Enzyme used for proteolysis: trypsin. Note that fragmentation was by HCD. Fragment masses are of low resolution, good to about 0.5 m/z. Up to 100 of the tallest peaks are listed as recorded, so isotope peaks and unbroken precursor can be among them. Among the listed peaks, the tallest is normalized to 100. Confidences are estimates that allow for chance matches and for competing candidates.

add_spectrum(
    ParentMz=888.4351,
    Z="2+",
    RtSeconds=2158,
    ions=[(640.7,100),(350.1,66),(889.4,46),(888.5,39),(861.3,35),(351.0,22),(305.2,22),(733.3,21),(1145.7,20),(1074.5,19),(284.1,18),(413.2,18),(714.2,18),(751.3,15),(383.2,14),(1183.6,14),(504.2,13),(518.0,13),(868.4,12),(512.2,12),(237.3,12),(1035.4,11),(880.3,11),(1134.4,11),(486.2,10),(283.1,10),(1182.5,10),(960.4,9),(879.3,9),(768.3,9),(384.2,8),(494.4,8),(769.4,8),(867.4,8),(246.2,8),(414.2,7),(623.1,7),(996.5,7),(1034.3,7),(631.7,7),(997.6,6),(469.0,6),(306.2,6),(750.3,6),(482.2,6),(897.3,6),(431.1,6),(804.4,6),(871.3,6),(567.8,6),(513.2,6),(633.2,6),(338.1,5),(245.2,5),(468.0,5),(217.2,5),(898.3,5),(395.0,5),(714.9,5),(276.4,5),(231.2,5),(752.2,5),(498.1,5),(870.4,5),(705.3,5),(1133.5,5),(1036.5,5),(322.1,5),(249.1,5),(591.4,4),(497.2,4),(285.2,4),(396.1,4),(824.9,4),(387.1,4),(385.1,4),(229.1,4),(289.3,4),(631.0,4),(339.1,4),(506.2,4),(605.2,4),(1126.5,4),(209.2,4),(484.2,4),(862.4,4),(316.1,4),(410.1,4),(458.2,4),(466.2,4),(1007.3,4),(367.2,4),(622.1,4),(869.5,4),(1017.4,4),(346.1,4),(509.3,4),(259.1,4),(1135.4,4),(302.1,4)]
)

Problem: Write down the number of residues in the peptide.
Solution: It has 16 residues.

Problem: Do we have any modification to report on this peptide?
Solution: No, there is none to report.

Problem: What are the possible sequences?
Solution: DAYFPGEEVQGTVHVK
Probability: 99%

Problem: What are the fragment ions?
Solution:
y12++ or y6	640.7
b3	350.1
b3 13C	351.0
y13++	714.2
y7-NH3	751.3
y3	383.2
y11	1182.5
p-H2O++	879.3
y7	768.3
y8	867.4
y2	246.2
y9	996.5
y4	482.2
b6-H2O	633.2
y7-NH3 13C	752.2
a3	322.1
b4	497.2

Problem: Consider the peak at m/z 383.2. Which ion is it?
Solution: The signal at m/z 383.2 is annotated y3: the last 3 residues (HVK), charge 1+.

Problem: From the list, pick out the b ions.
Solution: b3 and b4.

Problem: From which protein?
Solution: Sporulation-control protein spo0M (spo0M, P71088), residues 25 to 40.